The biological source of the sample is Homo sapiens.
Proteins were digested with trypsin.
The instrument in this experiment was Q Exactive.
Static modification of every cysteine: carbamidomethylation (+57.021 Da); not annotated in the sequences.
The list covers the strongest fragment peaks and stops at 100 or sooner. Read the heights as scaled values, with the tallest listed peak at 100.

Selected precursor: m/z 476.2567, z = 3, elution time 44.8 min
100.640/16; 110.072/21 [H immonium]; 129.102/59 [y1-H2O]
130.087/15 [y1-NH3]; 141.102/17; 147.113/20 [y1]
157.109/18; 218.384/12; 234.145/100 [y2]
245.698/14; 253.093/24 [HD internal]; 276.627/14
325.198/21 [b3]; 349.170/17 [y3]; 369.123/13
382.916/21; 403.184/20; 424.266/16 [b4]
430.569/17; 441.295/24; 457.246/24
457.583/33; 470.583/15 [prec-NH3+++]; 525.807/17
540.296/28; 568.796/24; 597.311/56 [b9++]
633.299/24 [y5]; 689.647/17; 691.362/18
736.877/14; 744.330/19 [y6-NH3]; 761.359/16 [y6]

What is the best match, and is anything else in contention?
RPAVK(gg)QFHDSK - almost certain

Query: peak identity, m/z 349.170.
The peak at m/z 349.170 comes from y3, that is, the last 3 residues (DSK), charge 1+.

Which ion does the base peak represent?
m/z 234.145: y2, the last 2 residues (SK), charge 1+.

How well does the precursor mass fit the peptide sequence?
Taking 476.2565 as the calculated m/z, the error equals +0.4 ppm.